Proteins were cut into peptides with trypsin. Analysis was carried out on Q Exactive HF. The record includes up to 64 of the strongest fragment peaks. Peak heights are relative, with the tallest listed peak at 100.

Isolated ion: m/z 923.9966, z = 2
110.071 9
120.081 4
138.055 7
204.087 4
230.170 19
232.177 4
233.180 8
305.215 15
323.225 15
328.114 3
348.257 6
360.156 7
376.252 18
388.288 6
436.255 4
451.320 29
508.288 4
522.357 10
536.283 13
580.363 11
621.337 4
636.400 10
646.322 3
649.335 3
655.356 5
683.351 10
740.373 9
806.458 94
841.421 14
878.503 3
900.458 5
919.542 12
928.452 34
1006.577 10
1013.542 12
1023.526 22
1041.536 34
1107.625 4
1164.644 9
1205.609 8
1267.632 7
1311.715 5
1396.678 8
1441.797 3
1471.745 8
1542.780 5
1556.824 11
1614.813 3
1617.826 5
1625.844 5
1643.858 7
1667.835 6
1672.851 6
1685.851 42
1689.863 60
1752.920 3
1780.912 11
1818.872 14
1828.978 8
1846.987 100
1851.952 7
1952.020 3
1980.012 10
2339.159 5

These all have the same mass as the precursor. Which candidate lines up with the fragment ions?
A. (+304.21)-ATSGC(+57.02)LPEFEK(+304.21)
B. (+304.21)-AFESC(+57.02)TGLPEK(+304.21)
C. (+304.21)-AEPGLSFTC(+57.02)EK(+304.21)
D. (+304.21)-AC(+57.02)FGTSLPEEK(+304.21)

Candidate D. b and y ions with a match: 6 for A, 6 for B, 6 for C and 18 for D.

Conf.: 99%
Annotated peaks:
451.320 y1
580.363 y2
806.458 y4
919.542 y5
1006.577 y6
1107.625 y7
1164.644 y8
1311.715 y9
1471.745 y10
376.252 b1
536.283 b2
683.351 b3
740.373 b4
841.421 b5
928.452 b6
1041.536 b7
1267.632 b9
1396.678 b10
1023.526 b7-H2O
348.257 a1
508.288 a2
655.356 a3
900.458 a6
1013.542 a7
1846.987 precursor
120.081 imm. F
305.215 intact tag